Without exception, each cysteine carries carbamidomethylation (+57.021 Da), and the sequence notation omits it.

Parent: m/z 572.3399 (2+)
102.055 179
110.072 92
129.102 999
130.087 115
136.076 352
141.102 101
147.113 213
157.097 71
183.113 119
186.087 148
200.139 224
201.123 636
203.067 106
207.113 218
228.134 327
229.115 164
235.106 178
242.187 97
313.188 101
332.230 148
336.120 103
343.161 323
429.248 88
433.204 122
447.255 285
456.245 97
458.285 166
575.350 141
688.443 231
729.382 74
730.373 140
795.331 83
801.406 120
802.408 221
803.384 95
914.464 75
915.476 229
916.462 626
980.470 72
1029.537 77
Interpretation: DINLLKN[Deamidated]GKK
Posterior probability: 99%
PTMs: deamidation on N7
Molecular formula: C50H90N14O16
Precursor mass error: -0.6 ppm
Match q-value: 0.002
Species: Saccharomyces cerevisiae
Precursor neutral mass: 1142.665 Da
Residues whose order the peaks leave open: D1-I2, G8-K9
Labelled peaks: 129.10 = y_1-H2O, 130.09 = y_1-NH3, 147.11 = y_1, 201.12 = a_2, 229.12 = b_2, 332.23 = y_3, 343.16 = b_3, 429.25 = y_4-H2O, 447.26 = y_4, 456.25 = b_4, 458.29 = y_8++, 575.35 = y_5, 688.44 = y_6

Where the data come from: Sample: Saccharomyces cerevisiae. Recorded for this sample: material: mitochondria. Protein digestion was performed with trypsin. Instrument: Orbitrap Exploris 480.